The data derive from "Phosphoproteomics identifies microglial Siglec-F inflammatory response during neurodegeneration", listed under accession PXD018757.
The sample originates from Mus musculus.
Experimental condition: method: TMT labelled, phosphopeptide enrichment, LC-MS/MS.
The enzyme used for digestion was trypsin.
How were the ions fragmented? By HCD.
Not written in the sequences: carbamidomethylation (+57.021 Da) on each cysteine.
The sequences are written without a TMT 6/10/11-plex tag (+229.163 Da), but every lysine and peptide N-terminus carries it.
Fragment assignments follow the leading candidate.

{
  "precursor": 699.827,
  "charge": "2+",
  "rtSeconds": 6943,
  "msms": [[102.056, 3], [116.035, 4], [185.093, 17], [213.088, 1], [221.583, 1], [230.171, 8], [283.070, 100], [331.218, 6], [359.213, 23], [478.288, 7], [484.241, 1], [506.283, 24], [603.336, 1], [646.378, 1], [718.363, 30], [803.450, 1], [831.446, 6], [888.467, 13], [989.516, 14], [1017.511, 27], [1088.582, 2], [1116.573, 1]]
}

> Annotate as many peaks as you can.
{"Imm-E": 102.056, "y2-H3PO4": 185.093, "int(PD)": 213.088, "intact tag": 230.171, "y2": 283.070, "a1": 331.218, "b1": 359.213, "a2": 478.288, "b2": 506.283, "b3": 603.336, "b4": 718.363, "a5": 803.450, "b5": 831.446, "b6": 888.467, "a7": 989.516, "b7": 1017.511, "a8": 1088.582, "b8": 1116.573}

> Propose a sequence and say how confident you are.
#1 EFPDLGEVPS(ph) (confidence 0.99)